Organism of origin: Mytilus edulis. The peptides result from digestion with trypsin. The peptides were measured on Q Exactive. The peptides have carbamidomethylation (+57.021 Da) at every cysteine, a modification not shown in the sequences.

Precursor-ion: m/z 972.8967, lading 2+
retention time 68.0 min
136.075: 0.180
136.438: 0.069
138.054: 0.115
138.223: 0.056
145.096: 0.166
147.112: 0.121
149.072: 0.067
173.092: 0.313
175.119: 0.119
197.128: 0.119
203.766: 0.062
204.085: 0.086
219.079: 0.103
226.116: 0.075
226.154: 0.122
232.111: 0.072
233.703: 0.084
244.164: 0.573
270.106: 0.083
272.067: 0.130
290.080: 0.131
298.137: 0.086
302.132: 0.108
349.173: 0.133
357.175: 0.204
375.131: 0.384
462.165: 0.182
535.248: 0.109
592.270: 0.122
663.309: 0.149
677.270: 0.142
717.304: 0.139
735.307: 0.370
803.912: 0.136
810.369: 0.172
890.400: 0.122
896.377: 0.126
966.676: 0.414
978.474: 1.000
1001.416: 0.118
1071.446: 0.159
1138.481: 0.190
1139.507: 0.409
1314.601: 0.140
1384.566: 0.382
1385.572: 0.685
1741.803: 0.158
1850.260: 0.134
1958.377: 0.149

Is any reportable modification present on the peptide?
Modifications to report: none.

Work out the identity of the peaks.
y1 at 147.11; y2 at 244.16; y7 at 810.37; y9 at 978.47; y10 at 1138.48; y12 at 1384.57; b2 at 173.09; b3 at 302.13; b4 at 462.17; y2-H2O at 226.15; a2 at 145.10; int(CVD) at 375.13; imm Y at 136.08

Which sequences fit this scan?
{"TAECVDMCPAYCAATPK": "99%"}

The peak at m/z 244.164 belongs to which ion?
The peak at m/z 244.164 comes from y2, that is, the last 2 residues (PK), charge 1+.

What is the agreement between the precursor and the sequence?
Expected m/z 972.9016; deviation -5.0 ppm.

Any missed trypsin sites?
There are none.

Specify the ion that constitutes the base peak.
The peak at m/z 978.474 is the ion y9, which here means the last 9 residues (PAYCAATPK), charge 1+.